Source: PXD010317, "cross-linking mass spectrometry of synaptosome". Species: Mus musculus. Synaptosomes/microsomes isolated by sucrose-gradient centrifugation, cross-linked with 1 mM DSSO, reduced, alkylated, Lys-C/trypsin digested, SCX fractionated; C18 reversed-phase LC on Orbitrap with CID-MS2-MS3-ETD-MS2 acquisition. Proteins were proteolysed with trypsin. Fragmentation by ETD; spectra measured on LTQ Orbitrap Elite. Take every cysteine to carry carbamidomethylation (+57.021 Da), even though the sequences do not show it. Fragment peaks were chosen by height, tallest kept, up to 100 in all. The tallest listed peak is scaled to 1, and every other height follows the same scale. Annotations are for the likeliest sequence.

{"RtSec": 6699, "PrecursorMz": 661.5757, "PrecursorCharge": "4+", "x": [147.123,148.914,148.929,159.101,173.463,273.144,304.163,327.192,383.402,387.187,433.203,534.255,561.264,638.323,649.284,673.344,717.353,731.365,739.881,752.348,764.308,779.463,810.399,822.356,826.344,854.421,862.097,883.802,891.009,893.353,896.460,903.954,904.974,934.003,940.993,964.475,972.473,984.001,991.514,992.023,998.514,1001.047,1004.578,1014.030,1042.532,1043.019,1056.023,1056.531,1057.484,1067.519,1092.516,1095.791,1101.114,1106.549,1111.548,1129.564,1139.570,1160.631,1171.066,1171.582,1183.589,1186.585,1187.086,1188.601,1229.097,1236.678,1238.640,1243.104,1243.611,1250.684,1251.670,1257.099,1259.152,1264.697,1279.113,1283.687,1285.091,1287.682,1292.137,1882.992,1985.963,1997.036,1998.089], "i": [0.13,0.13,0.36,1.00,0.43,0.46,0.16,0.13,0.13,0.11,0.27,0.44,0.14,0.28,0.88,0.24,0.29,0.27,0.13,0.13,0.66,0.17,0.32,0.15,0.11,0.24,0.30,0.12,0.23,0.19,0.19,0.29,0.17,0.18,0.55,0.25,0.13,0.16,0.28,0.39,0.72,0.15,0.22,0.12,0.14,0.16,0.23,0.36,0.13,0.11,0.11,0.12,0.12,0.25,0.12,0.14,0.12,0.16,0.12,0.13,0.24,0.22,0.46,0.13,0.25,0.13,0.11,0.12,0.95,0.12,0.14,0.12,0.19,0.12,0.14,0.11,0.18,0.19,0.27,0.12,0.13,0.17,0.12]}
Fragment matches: [(159.101, "z1"), (273.144, "z2"), (387.187, "z3"), (534.255, "z4"), (649.284, "z5"), (764.308, "z6"), (893.353, "z7"), (731.365, "z12^2"), (964.475, "z16^2"), (1042.532, "z18^2"), (1106.549, "z19^2"), (1171.066, "z20^2"), (304.163, "c3"), (433.203, "c4"), (561.264, "c5"), (717.353, "c7"), (854.421, "c8"), (940.993, "c17^2"), (998.514, "c18^2"), (1056.023, "c19^2"), (1129.564, "c20^2"), (1186.585, "c21^2"), (1243.611, "c22^2"), (1056.531, "c19^2 isotope"), (1187.086, "c21^2 isotope")]
Ranking:
* TANEQGVHSLEVLVTREDDFNNR	0.99
Molecular formula: C110H175N35O41; Monoisotopic mass: 2642.2685 Da; Matched intensity: 48%; Cleavages seen: 13 of 22; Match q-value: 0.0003; Species: Mus musculus; Precursor neutral mass: 2642.274 Da; Residues the ladder does not order: T1-N3, G6-V7, S9-E11, V12-R16